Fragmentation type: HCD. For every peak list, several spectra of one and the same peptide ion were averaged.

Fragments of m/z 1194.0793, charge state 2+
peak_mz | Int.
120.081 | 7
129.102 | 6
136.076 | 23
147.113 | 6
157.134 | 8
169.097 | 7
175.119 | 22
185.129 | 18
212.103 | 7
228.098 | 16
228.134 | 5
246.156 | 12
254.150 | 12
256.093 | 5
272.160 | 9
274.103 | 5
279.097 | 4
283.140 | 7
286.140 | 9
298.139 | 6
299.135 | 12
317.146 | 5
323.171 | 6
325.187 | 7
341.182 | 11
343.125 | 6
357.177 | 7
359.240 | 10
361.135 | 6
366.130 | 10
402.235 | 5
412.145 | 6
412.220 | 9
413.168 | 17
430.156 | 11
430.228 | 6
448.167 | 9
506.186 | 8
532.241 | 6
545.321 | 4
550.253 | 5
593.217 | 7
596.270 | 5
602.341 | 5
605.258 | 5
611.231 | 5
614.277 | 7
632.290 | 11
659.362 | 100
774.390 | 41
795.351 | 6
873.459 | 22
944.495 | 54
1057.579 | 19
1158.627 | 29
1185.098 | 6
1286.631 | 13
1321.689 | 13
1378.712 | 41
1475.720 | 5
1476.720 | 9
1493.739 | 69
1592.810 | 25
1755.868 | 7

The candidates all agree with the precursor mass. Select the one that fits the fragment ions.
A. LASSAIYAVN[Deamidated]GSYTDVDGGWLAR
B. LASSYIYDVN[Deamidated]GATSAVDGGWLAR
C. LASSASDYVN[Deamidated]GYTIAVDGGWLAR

It is C, LASSASDYVN[Deamidated]GYTIAVDGGWLAR. b and y ion matches: 11 for A, 12 for B and 21 for C.

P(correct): 99%
Ions assigned:
mz,ion
175.119,y1
246.156,y2
359.240,y3
545.321,y4
602.341,y5
659.362,y6
774.390,y7
873.459,y8
944.495,y9
1057.579,y10
1158.627,y11
1321.689,y12
1378.712,y13
1493.739,y14
1592.810,y15
1755.868,y16
185.129,b2
272.160,b3
430.228,b5
632.290,b7
795.351,b8
1475.720,y14-H2O
1476.720,y14-NH3
254.150,b3-H2O
341.182,b4-H2O
412.220,b5-H2O
614.277,b7-H2O
157.134,a2
402.235,a5
256.093,int ASD-H2O
274.103,int ASD
279.097,int DY
286.140,int AVD
317.146,int ASSA
361.135,int SASD
366.130,int SDY
136.076,imm(Y)